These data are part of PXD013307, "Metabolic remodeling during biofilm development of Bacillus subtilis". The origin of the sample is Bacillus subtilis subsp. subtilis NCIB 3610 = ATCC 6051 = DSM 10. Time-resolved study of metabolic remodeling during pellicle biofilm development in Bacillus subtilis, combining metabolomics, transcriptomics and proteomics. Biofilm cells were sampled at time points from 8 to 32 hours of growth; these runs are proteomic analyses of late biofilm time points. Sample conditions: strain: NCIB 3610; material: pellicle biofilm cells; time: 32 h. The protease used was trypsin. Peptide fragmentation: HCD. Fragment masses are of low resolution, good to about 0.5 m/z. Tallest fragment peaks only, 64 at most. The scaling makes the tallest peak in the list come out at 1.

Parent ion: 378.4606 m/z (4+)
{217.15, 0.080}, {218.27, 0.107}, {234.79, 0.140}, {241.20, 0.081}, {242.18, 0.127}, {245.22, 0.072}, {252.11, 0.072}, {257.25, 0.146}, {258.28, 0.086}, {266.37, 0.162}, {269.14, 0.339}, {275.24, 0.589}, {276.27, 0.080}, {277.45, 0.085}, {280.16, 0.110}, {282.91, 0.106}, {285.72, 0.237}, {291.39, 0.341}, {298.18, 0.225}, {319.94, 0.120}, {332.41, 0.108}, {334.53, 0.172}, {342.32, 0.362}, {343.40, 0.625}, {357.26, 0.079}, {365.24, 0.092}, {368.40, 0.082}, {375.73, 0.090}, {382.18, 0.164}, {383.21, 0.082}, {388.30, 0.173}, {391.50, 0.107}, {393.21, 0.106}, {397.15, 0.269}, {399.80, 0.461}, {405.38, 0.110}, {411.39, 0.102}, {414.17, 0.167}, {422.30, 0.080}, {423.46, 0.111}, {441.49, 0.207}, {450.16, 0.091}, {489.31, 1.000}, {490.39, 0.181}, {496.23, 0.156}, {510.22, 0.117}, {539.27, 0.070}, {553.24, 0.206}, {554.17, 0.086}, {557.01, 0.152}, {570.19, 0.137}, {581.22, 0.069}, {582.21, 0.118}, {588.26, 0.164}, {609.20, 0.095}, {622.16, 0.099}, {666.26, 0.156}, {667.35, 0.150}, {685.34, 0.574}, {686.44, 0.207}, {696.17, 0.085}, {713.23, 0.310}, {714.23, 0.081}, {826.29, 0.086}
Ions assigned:
a2	217.15
y2	275.24
y6^2	343.40
b3	382.18
y3	388.30
y7^2	423.46
y4	489.31
y4+i	490.39
b4	510.22
a5	581.22
y5	588.26
b5	609.20
b6	666.26
y6	685.34
y6+i	686.44
b7	826.29
Rank 1: LMHQVGC(cam)PVTIKK
Certainty: 0.99
Chemical formula: C66H115N19O17S2
Calculated mass: 1509.8160 Da
Matched intensity: 38%
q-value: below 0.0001
Protein match: Homoserine dehydrogenase (hom, P19582)
Species: Bacillus subtilis